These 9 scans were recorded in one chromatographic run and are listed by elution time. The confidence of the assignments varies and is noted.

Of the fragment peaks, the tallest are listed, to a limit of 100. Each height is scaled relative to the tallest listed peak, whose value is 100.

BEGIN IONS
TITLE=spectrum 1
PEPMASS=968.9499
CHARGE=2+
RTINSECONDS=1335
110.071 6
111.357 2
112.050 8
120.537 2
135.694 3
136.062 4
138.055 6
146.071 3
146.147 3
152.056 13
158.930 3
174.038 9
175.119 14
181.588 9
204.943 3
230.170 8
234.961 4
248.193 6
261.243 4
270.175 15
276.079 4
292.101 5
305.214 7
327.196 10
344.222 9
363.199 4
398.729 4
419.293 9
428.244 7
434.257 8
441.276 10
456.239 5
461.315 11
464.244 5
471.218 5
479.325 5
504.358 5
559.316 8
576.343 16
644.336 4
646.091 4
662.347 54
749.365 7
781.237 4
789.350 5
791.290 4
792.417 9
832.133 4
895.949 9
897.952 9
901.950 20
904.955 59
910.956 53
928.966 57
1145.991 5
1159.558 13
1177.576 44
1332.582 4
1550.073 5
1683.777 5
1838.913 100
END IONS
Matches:
* (tmtpro)-RDSEAGSST(ph)PTTSTR 0.90
* (tmtpro)-RDSEAGS(ph)STPTTSTR 0.05
Same sequence; the site is what is uncertain.
Order not shown by the fragments: S3-E4, A5-T9, P10-T11, S13-T14
Fragment matches (best match):
- y6, 662.35
- b9-H3PO4, 1177.58
- b2, 576.34
- y1, 175.12
- b1, 461.32
- b4, 792.42
- b2-NH3, 559.32
- whole tag, 305.21
- y4, 464.24
- y3, 363.20
- y6-H2O, 644.34

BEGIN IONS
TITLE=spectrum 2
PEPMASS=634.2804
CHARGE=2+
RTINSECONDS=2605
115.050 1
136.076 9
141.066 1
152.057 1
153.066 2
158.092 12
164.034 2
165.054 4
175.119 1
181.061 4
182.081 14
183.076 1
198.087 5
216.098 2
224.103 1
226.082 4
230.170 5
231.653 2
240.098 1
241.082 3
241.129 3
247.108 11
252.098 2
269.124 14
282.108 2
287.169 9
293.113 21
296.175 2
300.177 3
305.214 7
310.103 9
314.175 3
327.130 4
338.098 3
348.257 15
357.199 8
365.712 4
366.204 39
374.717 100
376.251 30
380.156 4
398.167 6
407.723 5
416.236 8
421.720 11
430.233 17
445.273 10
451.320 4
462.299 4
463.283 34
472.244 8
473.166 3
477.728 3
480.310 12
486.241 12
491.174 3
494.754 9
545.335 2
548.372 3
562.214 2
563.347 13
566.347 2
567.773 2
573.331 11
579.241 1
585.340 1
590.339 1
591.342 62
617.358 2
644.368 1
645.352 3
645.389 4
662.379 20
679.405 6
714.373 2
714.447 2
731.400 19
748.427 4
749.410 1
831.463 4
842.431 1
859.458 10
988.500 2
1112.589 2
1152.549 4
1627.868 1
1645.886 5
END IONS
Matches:
* (tmtpro)-ASQAS(ph)QEY 0.98
Order not shown by the fragments: S5-E7
Fragment matches:
- b3, 591.34
- b2, 463.28
- b1, 376.25
- y2-H2O, 293.11
- b4, 662.38
- b5-H3PO4, 731.40
- a1, 348.26
- y1, 182.08
- a3, 563.35
- b3-H2O, 573.33
- b2-H2O, 445.27
- b6-H3PO4, 859.46
- immonium Y, 136.08
- whole tag, 305.21
- b4-NH3, 645.35
- b7-H3PO4, 988.50
- y5-H3PO4, 579.24
- b4-H2O, 644.37

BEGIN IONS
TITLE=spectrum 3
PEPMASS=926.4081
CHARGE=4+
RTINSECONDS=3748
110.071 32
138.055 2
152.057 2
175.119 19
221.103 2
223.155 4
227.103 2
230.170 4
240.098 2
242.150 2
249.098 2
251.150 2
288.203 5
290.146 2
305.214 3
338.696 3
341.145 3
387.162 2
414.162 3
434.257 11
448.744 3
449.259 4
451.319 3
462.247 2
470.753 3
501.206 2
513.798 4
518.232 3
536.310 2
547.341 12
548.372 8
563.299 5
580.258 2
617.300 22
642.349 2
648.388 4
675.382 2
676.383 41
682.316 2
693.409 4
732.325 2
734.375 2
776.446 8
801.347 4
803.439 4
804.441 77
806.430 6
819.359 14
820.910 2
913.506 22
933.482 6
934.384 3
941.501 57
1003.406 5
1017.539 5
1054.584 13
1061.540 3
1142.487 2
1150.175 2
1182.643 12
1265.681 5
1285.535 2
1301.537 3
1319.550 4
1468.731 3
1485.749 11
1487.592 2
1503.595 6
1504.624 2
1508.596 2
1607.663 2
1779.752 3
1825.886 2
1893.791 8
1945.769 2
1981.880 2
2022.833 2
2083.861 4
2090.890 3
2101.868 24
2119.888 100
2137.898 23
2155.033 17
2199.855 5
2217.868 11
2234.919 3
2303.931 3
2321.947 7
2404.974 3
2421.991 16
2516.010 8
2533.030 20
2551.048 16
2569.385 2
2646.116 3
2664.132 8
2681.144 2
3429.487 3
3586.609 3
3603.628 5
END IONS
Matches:
* (tmtpro)-ELEQHIQTSDPENFQSEERS(ph)DSDVNNDR 0.98
Order not shown by the fragments: S9-D10, P11-N13, F14-S20
Fragment matches:
- y18-H3PO4, 2119.89
- b4, 804.44
- b5, 941.50
- b3, 676.38
- immonium H, 110.07
- a5, 913.51
- y5, 617.30
- y1, 175.12
- y22-H3PO4, 2551.05
- y7, 819.36
- b6, 1054.58
- b2, 547.34
- b7, 1182.64
- b1, 434.26
- b10, 1485.75
- y18, 2217.87
- y23-H3PO4, 2664.13
- a4, 776.45
- y16-H3PO4, 1893.79
- y20-H3PO4, 2321.95
- b8-H2O, 1265.68
- y9-H3PO4, 1003.41
- y18-H2O, 2199.86
- internal HI-CO, 223.16
- y7-H2O, 801.35
- a3, 648.39
- y19-H3PO4, 2234.92
- y8, 934.38
- internal PEN, 341.15
- y4, 518.23
- b10-NH3, 1468.73
- y15-H3PO4, 1779.75
- whole tag, 305.21
- b13, 1825.89
- internal PE, 227.10
- y13-H3PO4, 1504.62
- y3-NH3, 387.16
- b10-H2O^2, 734.38
- internal HI, 251.15
- y10-H3PO4^2, 580.26
- y2, 290.15
- b5-H2O^2, 462.25
- y4-NH3, 501.21
- y6, 732.33
- y17-H3PO4, 2022.83
- b8^2, 642.35
- internal IQ, 242.15

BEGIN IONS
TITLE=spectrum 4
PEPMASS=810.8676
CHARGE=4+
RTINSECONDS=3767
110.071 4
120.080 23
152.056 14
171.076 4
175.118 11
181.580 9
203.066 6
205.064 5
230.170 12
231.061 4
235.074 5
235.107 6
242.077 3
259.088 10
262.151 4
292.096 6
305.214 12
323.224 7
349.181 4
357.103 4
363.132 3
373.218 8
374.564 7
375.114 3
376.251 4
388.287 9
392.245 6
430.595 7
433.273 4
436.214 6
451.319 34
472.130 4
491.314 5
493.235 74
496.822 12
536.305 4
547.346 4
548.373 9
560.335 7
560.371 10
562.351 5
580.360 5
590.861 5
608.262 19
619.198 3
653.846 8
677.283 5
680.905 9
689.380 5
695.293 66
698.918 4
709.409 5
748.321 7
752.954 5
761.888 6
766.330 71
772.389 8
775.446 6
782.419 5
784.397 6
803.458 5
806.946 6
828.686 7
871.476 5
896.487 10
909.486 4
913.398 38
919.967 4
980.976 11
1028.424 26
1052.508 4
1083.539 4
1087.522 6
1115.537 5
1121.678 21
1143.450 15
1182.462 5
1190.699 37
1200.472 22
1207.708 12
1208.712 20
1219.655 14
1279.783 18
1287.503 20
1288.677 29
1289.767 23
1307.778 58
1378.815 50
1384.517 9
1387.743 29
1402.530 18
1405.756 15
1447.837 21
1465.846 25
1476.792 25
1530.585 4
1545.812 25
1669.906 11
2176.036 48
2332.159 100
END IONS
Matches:
* (tmtpro)-SVS(ph)K(tmtpro)ESVASM(ox)GADSGDDFASDGSSSR 0.99
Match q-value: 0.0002 | Order not shown by the fragments: S3-E5, G11-A12
Fragment matches:
- y5, 493.24
- y8, 766.33
- y7, 695.29
- b7-H3PO4, 1307.78
- b8-H3PO4, 1378.82
- y9, 913.40
- b6-H2O, 1288.68
- b7-H2O, 1387.74
- y10, 1028.42
- b9-H3PO4, 1465.85
- b9-H2O, 1545.81
- b8, 1476.79
- immonium F, 120.08
- y12, 1200.47
- b5-H3PO4, 1121.68
- y13, 1287.50
- b6-H3PO4, 1208.71
- y6, 608.26
- y14, 1402.53
- y11, 1143.45
- b7, 1405.76
- b5, 1219.66
- b4-H3PO4^2, 496.82
- whole tag, 305.21
- y1, 175.12
- b11-H3PO4, 1669.91
- y14-H2O, 1384.52
- b6^2, 653.85
- b3-H3PO4, 560.34
- y8-H2O, 748.32
- y4, 436.21
- internal DS, 203.07
- b10-H3PO4^2, 806.95
- b1, 392.25
- internal SM(ox)G, 292.10
- internal M(ox)G, 205.06
- y7-H2O, 677.28
- b2, 491.31
- internal SM(ox), 235.07
- b9^2, 782.42
- b17-H3PO4^2, 1115.54
- internal K(tmtpro)E, 562.35
- y12-H2O, 1182.46
- y2, 262.15
- y16, 1530.59
- b12^2, 919.97
- internal DD, 231.06
- y3, 349.18
- internal ASM(ox)G, 363.13
- internal DSGD, 375.11

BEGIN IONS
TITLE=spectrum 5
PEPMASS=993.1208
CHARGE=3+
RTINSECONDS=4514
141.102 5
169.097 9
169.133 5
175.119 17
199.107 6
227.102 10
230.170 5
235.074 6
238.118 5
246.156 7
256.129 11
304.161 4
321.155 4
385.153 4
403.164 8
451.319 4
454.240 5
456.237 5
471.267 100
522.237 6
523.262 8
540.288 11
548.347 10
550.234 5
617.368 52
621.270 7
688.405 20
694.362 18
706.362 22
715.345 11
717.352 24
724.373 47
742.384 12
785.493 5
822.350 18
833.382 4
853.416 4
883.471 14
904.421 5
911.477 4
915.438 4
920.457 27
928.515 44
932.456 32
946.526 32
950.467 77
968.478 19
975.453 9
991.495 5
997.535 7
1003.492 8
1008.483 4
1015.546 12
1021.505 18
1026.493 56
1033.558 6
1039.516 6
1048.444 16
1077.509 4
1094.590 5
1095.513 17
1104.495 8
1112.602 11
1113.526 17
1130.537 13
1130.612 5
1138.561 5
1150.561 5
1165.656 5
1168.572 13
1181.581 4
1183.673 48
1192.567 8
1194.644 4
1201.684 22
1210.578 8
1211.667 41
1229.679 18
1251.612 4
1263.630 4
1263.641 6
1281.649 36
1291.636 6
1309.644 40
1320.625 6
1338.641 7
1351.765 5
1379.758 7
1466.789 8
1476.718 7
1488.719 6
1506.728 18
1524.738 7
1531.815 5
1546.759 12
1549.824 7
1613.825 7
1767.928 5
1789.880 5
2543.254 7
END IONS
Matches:
* (tmtpro)-SRS(ph)PVDSPVPASM(ox)FAPEPSS(ph)PGAAR 0.95
Order not shown by the fragments: S1-R2, P4-V5, P10-A15, P16-E17, P18-S20, P21-A23
Fragment matches:
- y5, 471.27
- y10-H3PO4, 950.47
- b6, 1026.49
- b3-H3PO4, 617.37
- y8-H3PO4, 724.37
- b6-H3PO4, 928.52
- b9-H3PO4, 1211.67
- b9, 1309.64
- a9, 1281.65
- y11-H3PO4, 1021.51
- y8, 822.35
- b7-H2O, 1095.51
- y1, 175.12
- b7, 1113.53
- y10, 1048.44
- y12-H3PO4, 1168.57
- b12-H2O, 1546.76
- b7-H3PO4, 1015.55
- b8-H3PO4, 1112.60
- b3, 715.35
- internal PAS, 256.13
- y6-H3PO4, 540.29
- b2, 548.35
- internal PE, 227.10
- internal PA, 169.10
- y8-NH3^2, 403.16
- b8, 1210.58
- b8-H2O, 1192.57
- b12-H3PO4, 1466.79
- y2, 246.16
- b11-H3PO4, 1379.76
- internal PASM(ox)FA, 621.27
- b13-H3PO4, 1613.83
- internal PE-CO, 199.11
- internal SM(ox), 235.07
- b9-H2O, 1291.64
- y5-NH3, 454.24
- internal PAS-H2O, 238.12
- internal PASM(ox)F, 550.23
- internal PA-CO, 141.10
- b5^2, 456.24
- y9-H3PO4, 853.42
- b6-H2O, 1008.48

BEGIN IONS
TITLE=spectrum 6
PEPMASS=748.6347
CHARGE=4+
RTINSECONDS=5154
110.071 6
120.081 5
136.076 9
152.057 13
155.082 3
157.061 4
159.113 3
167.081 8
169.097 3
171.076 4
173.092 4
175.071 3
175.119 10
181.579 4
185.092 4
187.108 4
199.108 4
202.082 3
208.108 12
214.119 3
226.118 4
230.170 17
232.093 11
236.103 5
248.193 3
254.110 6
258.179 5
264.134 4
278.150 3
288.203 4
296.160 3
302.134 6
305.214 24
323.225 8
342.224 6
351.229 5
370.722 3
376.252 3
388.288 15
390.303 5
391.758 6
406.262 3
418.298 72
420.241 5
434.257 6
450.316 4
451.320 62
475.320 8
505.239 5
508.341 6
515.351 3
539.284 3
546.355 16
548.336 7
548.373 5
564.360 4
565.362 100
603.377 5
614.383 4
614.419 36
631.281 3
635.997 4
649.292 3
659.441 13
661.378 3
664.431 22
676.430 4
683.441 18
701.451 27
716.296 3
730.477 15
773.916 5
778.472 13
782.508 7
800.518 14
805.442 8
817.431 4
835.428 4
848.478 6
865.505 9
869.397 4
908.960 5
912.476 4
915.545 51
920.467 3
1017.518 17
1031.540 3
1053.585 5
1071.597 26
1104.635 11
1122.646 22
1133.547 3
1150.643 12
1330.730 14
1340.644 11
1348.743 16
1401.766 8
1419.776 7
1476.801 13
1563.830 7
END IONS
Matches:
* (tmtpro)-LPVSVDSS(ph)PPTAGSSSTTASNVNK(tmtpro) 0.70
* (tmtpro)-LPVSVDS(ph)SPPTAGSSSTTASNVNK(tmtpro) 0.10
* something unlisted 0.20
Same sequence; the site is what is uncertain.
Fragment matches (best match):
- y2, 565.36
- b1, 418.30
- y1, 451.32
- b6, 915.55
- b3, 614.42
- b4, 701.45
- b8-H3PO4, 1071.60
- whole tag, 305.21
- y3, 664.43
- b4-H2O, 683.44
- b5, 800.52
- y4, 778.47
- internal GSS, 232.09
- y5, 865.51
- y2-NH3, 548.34
- b5-H2O, 782.51
- y5-NH3, 848.48
- internal SVD, 302.13
- a1, 390.30
- internal TA, 173.09
- internal SS-H2O, 157.06
- internal VS, 187.11
- internal PT, 199.11
- internal VS-H2O, 169.10
- internal PPT-H2O, 278.15
- internal SN, 202.08
- b2, 515.35
- internal PPT, 296.16
- internal NV, 214.12
- internal SS, 175.07
- internal TA-H2O, 155.08
- internal VS-CO, 159.11

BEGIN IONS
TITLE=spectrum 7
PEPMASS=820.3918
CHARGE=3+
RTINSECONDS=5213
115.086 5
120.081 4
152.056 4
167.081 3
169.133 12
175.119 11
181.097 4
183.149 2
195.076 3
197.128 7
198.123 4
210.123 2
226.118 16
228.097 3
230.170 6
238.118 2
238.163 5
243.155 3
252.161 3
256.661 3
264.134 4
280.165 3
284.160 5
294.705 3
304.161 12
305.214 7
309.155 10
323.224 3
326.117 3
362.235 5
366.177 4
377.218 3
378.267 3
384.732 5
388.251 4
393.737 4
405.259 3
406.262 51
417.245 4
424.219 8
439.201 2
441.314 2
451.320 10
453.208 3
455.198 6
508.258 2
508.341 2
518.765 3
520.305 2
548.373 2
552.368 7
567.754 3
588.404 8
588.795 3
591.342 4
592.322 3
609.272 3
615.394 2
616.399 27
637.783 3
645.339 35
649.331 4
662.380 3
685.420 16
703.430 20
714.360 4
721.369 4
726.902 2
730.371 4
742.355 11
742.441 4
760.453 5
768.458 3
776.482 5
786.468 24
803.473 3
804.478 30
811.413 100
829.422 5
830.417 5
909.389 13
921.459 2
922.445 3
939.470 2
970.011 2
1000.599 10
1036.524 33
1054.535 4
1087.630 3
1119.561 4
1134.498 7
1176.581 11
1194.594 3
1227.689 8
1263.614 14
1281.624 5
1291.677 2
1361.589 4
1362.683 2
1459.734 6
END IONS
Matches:
* (tmtpro)-TPISTPVSGT(ph)PQPS(ph)PMIER 0.95
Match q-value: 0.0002 | Order not shown by the fragments: P2-I3, P6-V7, G9-T10, P11-Q12, P13-S14, P15-M16
Fragment matches:
- y7-H3PO4, 811.41
- b1, 406.26
- y5, 645.34
- y9-H3PO4, 1036.52
- b5, 804.48
- b3, 616.40
- b5-H2O, 786.47
- b4, 703.43
- b4-H2O, 685.42
- internal PQ, 226.12
- y7, 909.39
- y2, 304.16
- internal PV-CO, 169.13
- y1, 175.12
- b7, 1000.60
- b10-H3PO4, 1227.69
- a3, 588.40
- y9, 1134.50
- whole tag, 305.21
- internal PV, 197.13
- y7^2, 455.20
- internal PVS, 284.16
- a5, 776.48
- internal PQ-CO, 198.12
- y12-H3PO4, 1361.59
- y6-H3PO4, 714.36
- y3, 417.25
- y9^2, 567.75
- b8, 1087.63
- a1, 378.27
- y10-H3PO4^2, 609.27
- y9-H3PO4^2, 518.77
- y11-H3PO4^2, 637.78
- y8-H3PO4, 939.47

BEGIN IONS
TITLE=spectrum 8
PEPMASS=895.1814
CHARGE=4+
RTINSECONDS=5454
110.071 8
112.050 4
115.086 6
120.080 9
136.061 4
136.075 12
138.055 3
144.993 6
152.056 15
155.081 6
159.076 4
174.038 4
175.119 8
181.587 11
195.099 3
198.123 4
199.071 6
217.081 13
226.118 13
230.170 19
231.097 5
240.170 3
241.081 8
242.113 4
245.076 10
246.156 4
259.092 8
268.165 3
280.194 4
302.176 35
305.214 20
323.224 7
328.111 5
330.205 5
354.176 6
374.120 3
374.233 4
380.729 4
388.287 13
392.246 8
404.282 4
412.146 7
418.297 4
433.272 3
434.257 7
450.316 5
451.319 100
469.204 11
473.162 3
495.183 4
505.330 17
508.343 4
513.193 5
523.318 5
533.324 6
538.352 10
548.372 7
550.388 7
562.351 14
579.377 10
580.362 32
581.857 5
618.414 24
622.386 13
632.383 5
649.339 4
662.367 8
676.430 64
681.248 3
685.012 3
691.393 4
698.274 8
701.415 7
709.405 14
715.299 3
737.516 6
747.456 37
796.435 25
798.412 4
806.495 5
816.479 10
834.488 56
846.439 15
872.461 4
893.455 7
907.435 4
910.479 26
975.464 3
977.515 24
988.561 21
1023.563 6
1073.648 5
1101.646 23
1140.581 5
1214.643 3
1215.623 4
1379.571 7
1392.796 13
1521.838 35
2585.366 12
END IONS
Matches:
* (tmtpro)-SLLESPGLTSGSDT(ph)PQQDNDQLNSEEK(tmtpro) 0.35
* (tmtpro)-SLLESPGLTS(ph)GSDTPQQDNDQLNSEEK(tmtpro) 0.30
* (tmtpro)-SLLESPGLTSGS(ph)DTPQQDNDQLNSEEK(tmtpro) 0.20
* (tmtpro)-SLLESPGLT(ph)SGSDTPQQDNDQLNSEEK(tmtpro) 0.15
Same sequence; the site is what is uncertain.
Fragment matches (best match):
- y1, 451.32
- b5, 834.49
- b4, 747.46
- y2, 580.36
- y5, 910.48
- y4, 796.44
- b3, 618.41
- b8, 1101.65
- b7, 988.56
- whole tag, 305.21
- b2, 505.33
- y3, 709.41
- y2-H2O, 562.35
- internal PQQD, 469.20
- b5-H2O, 816.48
- internal PQQDND, 698.27
- b1, 392.25
- y5-NH3, 893.46
- internal PQQ, 354.18
- y6, 1023.56
- a8, 1073.65
- a5, 806.50
- y3-H2O, 691.39
- internal SPG, 242.11
- internal PGL, 268.17
- internal QDND, 473.16

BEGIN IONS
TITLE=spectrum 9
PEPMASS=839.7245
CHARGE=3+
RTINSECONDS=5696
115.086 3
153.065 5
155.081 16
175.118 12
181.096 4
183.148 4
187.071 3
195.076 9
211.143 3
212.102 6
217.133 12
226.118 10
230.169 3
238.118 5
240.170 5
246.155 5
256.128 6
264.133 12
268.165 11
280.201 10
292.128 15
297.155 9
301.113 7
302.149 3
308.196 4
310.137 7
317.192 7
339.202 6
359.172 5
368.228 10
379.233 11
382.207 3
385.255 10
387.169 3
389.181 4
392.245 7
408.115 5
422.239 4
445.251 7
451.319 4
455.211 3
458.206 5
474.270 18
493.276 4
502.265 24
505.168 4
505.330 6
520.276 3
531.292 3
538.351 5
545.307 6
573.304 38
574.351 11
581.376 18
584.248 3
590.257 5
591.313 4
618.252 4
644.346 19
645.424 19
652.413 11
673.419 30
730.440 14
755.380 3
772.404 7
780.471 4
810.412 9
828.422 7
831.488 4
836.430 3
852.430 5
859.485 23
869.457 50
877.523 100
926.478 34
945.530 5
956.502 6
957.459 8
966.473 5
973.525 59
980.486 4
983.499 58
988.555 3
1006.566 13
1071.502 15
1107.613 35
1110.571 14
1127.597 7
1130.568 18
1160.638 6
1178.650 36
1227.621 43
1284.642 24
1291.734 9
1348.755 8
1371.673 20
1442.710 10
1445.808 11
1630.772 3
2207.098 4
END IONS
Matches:
* (ac)-ST(ph)PPLAPTGMASGPFGGPQAQQAAR 0.70
* (ac)-S(ph)TPPLAPTGMASGPFGGPQAQQAAR 0.25
Same sequence; the site is what is uncertain.
Fragment matches (best match):
- y10, 983.50
- y8, 869.46
- y12, 1227.62
- y5, 573.30
- y9, 926.48
- y13, 1284.64
- y14, 1371.67
- y6, 644.35
- y11, 1130.57
- y1, 175.12
- internal PPLA, 379.23
- y15, 1442.71
- internal PQA, 297.16
- y7, 772.40
- b3-H3PO4, 310.14
- y4, 445.25
- y3, 317.19
- internal PTG, 256.13
- internal GGP, 212.10
- a5, 590.26
- y8-NH3, 852.43
- internal PTG-H2O, 238.12
- b3, 408.12
- y2, 246.16
- y10-NH3, 966.47
- internal GPFG, 359.17
- internal PTGMA, 458.21
- internal SGPF, 389.18
- b5, 618.25
- b6-H3PO4, 591.31
- internal PPL, 308.20
- b4, 505.17
- y23, 2207.10
- internal PTGM, 387.17
- b5-H3PO4, 520.28
- y17, 1630.77
- y7-NH3, 755.38
- internal GPF, 302.15

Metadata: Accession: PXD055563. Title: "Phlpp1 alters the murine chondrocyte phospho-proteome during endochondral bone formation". Taxon: Mus musculus. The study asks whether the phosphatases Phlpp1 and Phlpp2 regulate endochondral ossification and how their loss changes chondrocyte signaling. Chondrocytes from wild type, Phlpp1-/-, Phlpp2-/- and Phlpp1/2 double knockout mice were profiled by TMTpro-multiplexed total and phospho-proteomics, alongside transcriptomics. Sample conditions: material: chondrocytes; extract: phosphopeptide enriched (Fe-NTA); fraction: 03. Digestion of the proteins employed trypsin. MS used: Orbitrap Fusion Lumos.